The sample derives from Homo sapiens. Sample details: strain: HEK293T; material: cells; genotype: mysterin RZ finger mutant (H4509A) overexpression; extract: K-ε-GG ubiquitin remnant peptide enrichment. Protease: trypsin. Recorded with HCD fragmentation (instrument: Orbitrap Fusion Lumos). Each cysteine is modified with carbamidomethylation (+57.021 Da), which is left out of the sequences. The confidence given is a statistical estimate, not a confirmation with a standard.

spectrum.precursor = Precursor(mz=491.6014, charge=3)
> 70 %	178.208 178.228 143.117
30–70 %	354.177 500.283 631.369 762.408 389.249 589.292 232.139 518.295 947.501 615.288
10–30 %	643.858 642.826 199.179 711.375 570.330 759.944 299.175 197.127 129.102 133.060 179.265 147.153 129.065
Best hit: AVQQVNAMIEK(gg)K (very likely)
Mods: a diglycine remnant of ubiquitin on K11
Formula: C62H109N19O20S
Precursor mass error: +0.5 ppm
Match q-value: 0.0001
Protein: Deoxyhypusine synthase (DHPS, P49366)
Protein positions: 62-73
Precursor neutral mass: 1471.782 Da
Ions assigned: 129.10 (y1-H2O+) | 143.12 (a2+) | 299.18 (b3+) | 389.25 (y2+) | 500.28 (y3-H2O+) | 518.30 (y3+) | 631.37 (y4+) | 711.38 (b7+) | 762.41 (y5+) | 947.50 (y7+)